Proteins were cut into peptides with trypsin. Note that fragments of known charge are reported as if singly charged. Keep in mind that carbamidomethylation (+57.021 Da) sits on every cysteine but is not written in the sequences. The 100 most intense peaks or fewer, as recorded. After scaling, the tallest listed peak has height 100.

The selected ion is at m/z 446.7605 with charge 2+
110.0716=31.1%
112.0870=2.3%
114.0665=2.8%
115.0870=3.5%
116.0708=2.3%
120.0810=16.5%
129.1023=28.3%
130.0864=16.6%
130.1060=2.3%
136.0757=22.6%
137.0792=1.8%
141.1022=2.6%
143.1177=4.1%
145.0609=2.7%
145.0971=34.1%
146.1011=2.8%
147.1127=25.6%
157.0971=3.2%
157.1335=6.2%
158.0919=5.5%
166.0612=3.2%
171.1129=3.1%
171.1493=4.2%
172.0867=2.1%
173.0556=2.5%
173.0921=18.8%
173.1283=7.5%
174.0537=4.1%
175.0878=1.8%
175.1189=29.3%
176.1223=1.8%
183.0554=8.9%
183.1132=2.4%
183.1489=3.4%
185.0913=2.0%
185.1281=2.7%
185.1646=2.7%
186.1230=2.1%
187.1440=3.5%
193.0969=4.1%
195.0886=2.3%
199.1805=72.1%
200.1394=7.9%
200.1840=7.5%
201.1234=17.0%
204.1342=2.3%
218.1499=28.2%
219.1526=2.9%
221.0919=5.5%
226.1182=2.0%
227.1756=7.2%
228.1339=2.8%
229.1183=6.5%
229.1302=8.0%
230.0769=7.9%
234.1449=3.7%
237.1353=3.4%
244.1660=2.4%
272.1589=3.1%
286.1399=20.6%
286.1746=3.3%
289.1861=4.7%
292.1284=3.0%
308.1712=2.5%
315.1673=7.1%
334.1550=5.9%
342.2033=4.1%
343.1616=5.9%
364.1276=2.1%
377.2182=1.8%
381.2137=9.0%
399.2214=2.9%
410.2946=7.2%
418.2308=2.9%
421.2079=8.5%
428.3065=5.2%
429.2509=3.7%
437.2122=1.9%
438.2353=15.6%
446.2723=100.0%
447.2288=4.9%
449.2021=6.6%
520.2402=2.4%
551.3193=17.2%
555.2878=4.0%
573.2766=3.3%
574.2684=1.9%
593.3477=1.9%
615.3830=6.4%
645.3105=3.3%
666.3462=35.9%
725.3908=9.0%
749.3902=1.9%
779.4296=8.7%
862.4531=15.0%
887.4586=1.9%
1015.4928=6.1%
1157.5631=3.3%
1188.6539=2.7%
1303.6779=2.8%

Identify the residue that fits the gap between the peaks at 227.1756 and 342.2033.
The gap comes to 115.0277. The residue that fits is aspartate (D), residue mass 115.0269.

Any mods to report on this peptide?
No reportable modification.

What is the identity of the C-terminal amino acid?
Lysine, written K.

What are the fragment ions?
147.1127 = y1 +K, 218.1499 = y2 +A, 381.2137 = y3 +Y, 438.2353 = y4 +G, 551.3193 = y5 +L, 666.3462 = y6 +D, 779.4296 = y7 +I, 227.1756 = b2 +LI, 342.2033 = b3 +D, 129.1023 = y1-H2O, 130.0864 = y1-NH3, 200.1394 = y2-H2O, 201.1234 = y2-NH3, 421.2079 = y4-NH3, 199.1805 = a2, 286.1399 = int. DLG, 292.1284 = int. GYA, 399.2214 = int. IDLG, 449.2021 = int. DLGY, 136.0757 = imm Y, 130.1060 = y1-H2O 13C, 137.0792 = imm Y 13C, 200.1840 = a2 13C, 219.1526 = y2 13C

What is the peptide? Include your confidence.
{"LIDLGYAK": 0.99}

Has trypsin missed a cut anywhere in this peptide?
Missed sites: 0.

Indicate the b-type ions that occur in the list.
b2 and b3.